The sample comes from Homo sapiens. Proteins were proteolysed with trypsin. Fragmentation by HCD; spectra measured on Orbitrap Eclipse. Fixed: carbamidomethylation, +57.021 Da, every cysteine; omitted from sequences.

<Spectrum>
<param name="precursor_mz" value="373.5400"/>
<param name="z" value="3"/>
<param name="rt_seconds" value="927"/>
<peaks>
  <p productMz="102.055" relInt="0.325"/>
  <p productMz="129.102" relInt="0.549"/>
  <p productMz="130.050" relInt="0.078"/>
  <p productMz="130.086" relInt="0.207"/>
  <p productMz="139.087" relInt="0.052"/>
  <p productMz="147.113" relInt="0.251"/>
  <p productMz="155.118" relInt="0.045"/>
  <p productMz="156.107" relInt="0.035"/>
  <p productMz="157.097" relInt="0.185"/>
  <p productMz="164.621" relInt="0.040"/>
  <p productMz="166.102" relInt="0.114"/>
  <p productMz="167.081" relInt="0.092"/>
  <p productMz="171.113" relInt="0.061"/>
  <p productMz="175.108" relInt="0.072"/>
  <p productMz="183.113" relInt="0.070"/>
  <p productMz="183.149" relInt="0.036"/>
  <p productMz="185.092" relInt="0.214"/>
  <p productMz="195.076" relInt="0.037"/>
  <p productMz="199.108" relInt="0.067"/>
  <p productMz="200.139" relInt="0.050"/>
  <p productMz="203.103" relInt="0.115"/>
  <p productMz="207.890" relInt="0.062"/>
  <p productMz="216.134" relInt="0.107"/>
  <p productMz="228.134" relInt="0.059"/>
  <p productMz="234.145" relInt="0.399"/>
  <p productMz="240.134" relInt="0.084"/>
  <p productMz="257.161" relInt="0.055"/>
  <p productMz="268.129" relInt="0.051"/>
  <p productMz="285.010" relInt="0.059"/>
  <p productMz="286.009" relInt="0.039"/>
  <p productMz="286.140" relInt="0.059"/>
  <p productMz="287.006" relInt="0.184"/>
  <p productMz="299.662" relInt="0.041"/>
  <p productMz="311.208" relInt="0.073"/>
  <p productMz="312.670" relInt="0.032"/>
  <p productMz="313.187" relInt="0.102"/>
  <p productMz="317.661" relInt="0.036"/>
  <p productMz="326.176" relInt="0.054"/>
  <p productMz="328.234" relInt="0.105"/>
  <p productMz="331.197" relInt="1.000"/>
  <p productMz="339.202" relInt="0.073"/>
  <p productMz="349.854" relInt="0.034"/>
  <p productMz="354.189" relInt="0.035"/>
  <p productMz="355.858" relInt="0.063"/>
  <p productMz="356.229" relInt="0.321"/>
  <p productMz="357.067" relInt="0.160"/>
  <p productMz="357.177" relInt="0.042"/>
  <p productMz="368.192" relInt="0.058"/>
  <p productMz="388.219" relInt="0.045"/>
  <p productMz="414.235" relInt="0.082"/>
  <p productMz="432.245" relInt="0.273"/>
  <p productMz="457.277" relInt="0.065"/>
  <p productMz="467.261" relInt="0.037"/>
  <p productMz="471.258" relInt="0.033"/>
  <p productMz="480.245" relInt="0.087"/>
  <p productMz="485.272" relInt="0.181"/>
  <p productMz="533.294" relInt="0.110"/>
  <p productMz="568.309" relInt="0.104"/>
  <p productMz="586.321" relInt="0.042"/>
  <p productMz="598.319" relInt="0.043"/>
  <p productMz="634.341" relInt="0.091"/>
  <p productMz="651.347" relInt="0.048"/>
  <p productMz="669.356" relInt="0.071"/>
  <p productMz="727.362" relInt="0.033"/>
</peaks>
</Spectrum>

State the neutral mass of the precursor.
The neutral mass is 1117.598 Da, from (m/z − 1.00728) × 3.

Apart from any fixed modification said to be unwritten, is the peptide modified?
No, there is none to report.

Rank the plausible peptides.
KAGVETTTPSK
Probability correct: 99%

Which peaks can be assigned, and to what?
  102.055 imm E
  129.102 y1-H2O
  130.086 y1-NH3
  147.113 y1
  157.097 y3-H2O^2
  166.102 y3^2
  167.081 int. PS-H2O
  171.113 int. TP-CO
  175.108 int. TT-CO
  183.113 b2-NH3
  185.092 int. PS
  199.108 int. TP
  200.139 b2
  203.103 int. TT
  216.134 y2-H2O
  228.134 int. AGV
  234.145 y2
  240.134 b3-NH3
  257.161 b3
  268.129 int. GVE-H2O
  286.140 int. GVE
  313.187 y3-H2O
  328.234 a4
  331.197 y3
  339.202 b4-NH3
  356.229 b4
  357.177 int. AGVE
  414.235 y4-H2O
  432.245 y4
  457.277 a5
  467.261 b5-H2O
  485.272 b5
  533.294 y5
  568.309 b6-H2O
  586.321 b6
  634.341 y6
  669.356 b7-H2O

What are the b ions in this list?
b2, b3, b4, b5 and b6.